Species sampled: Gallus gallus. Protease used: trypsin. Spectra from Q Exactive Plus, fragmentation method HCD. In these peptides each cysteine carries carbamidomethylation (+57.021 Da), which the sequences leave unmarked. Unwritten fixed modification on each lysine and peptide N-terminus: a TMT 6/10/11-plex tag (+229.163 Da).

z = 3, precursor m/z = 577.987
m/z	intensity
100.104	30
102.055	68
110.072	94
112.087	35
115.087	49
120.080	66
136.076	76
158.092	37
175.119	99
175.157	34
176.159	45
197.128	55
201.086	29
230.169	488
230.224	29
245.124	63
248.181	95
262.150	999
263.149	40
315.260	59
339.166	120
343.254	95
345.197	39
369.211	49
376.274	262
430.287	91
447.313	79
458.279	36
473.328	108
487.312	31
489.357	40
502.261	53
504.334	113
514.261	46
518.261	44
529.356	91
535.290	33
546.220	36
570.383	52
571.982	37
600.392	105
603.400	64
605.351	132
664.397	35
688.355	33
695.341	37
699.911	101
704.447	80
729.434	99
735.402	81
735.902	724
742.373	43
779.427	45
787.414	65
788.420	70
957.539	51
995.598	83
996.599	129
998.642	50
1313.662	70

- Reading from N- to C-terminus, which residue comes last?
  That is arginine (R).

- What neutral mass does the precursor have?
  Neutral mass: 1730.939 Da; formula: (m/z − 1.00728) × 3.

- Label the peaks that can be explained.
  175.119 = y(1) +R, 262.150 = y(2) +S, 502.261 = y(8)^2+, 343.254 = b(1) +L, 430.287 = b(2) +S, 529.356 = b(3) +V, 600.392 = b(4) +A, 729.434 = b(5) +E, 957.539 = b(7) +LD, 735.902 = b(11)^2+, 779.427 = b(12)^2+ +S, 158.092 = y(1)-NH3, 245.124 = y(2)-NH3, 315.260 = a(1), 571.982 = prec-H2O^3+, 201.086 = AE internal, 514.261 = ELDR internal, 102.055 = Imm-E, 112.087 = Imm-R-NH3, 230.169 = intact tag

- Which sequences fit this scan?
  1. LSVAELDRELDSR (99%)

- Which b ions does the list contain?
  b1, b2, b3, b4, b5, b7, b11 and b12.

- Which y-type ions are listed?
  y1, y2 and y8.